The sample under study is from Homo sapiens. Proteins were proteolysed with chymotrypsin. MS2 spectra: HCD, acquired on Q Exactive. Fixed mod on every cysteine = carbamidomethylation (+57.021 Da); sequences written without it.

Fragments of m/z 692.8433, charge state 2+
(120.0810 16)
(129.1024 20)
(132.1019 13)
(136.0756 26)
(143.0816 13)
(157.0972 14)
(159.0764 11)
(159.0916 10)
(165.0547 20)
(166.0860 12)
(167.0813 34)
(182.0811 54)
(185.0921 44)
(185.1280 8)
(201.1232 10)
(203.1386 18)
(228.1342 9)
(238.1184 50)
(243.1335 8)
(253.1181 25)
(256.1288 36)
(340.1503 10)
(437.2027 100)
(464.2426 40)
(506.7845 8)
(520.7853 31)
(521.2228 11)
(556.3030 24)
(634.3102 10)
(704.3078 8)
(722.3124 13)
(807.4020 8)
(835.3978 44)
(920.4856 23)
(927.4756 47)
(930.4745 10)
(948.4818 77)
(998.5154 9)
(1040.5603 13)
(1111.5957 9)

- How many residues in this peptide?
  Number of residues: 11.

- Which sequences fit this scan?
  KWYEDLIPSAY
Match confidence: 0.99
Close rivals: none

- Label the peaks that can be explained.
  [(437.2027, "y4"), (948.4818, "b7"), (182.0811, "y1"), (238.1184, "int(PSA-H2O)"), (835.3978, "b6"), (256.1288, "int(PSA)"), (136.0756, "immonium Y"), (253.1181, "y2"), (920.4856, "a7"), (722.3124, "b5"), (521.2228, "int(YEDL)"), (159.0916, "immonium W"), (930.4745, "b7-H2O"), (340.1503, "y3"), (704.3078, "b5-H2O"), (807.4020, "a6")]

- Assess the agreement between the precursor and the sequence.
  The m/z calculates to 692.8428, so the error is +0.7 ppm.

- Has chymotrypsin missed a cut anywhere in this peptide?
  3; cleavage was missed after W2, Y3 and L6.

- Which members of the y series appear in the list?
  y1, y2, y3 and y4.